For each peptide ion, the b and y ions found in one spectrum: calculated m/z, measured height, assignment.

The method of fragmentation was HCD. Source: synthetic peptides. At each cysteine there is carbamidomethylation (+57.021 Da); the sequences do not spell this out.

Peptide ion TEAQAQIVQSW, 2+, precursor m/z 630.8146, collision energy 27
    205.10/65.6 (y1)
    231.10/25.6 (b2)
    292.13/100.0 (y2)
    302.13/12.8 (b3)
    420.19/27.2 (y3)
    430.19/16.1 (b4)
    501.23/22.4 (b5)
    519.26/15.5 (y4)
    629.29/33.2 (b6)
    632.34/8.1 (y5)
    742.37/50.7 (b7)
    760.40/2.9 (y6)
    841.44/30.3 (b8)
    969.50/10.7 (b9)
    1056.53/12.7 (b10)

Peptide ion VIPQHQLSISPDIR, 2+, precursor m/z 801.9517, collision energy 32
    175.12/11.3 (y1)
    213.16/5.8 (b2)
    288.20/100.0 (y2)
    310.21/0.7 (b3)
    403.23/1.0 (y3)
    500.28/8.3 (y4)
    514.79/1.1 (y9++)
    575.33/2.7 (b5)
    583.32/47.1 (y10++)
    587.31/20.6 (y5)
    647.35/3.5 (y11++)
    695.88/94.4 (y12++)
    700.40/9.8 (y6)
    703.39/3.6 (b6)
    752.42/5.9 (y13++)
    787.43/38.3 (y7)
    816.47/2.1 (b7)
    900.51/39.2 (y8)
    903.50/1.1 (b8)
    1028.57/34.0 (y9)
    1165.63/25.1 (y10)
    1293.69/3.8 (y11)
    1315.70/1.6 (b12)
    1390.74/18.1 (y12)

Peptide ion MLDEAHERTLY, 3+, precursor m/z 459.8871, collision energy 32
    182.08/36.8 (y1)
    245.13/8.9 (b2)
    295.17/7.5 (y2)
    360.16/2.3 (b3)
    396.21/6.3 (y3)
    409.71/76.8 (y6++)
    445.23/45.1 (y7++)
    509.75/25.0 (y8++)
    552.31/37.9 (y4)
    567.26/90.9 (y9++)
    623.81/73.2 (y10++)
    681.36/100.0 (y5)
    818.42/82.7 (y6)
    889.45/44.4 (y7)
    1018.50/19.1 (y8)
    1133.52/13.8 (y9)

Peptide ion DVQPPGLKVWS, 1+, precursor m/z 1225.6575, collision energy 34
    215.10/6.0 (b2)
    292.13/3.2 (y2)
    343.16/11.4 (b3)
    391.20/0.6 (y3)
    440.21/5.5 (b4)
    519.29/10.4 (y4)
    537.27/1.2 (b5)
    594.29/1.6 (b6)
    632.38/1.7 (y5)
    689.40/2.7 (y6)
    707.37/10.4 (b7)
    786.45/9.9 (y7)
    835.47/1.8 (b8)
    883.50/100.0 (y8)
    934.54/20.1 (b9)
    1110.63/1.1 (y10)
    1120.61/5.1 (b10)

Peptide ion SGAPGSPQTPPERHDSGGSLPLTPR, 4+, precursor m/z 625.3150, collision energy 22
    145.06/25.7 (b2)
    175.12/0.5 (y1)
    216.10/26.6 (b3)
    272.17/1.4 (y2)
    292.18/51.5 (y5++)
    313.15/2.1 (b4)
    348.72/2.3 (y6++)
    370.17/1.1 (b5)
    373.22/4.1 (y3)
    457.20/2.1 (b6)
    467.23/2.0 (b14+++)
    486.30/4.5 (y4)
    553.59/1.2 (b17+++)
    554.26/0.6 (b7)
    572.63/10.6 (y16+++)
    583.36/55.7 (y5)
    601.61/0.7 (b19+++)
    606.31/2.4 (y17+++)
    639.30/1.0 (b20+++)
    649.00/0.4 (y18+++)
    681.35/11.7 (y19+++)
    696.44/0.8 (y6)
    710.36/2.7 (y20+++)
    729.37/8.4 (y21+++)
    761.72/100.0 (y22+++)
    783.36/0.6 (b9)
    804.41/2.2 (y24+++)
    809.92/2.8 (y15++)
    829.88/2.4 (b17++)
    858.44/11.6 (y16++)
    897.52/0.6 (y9)
    901.91/2.4 (b19++)
    908.97/2.3 (y17++)
    958.45/3.3 (b20++)
    984.55/0.9 (y10)
    1021.52/1.4 (y19++)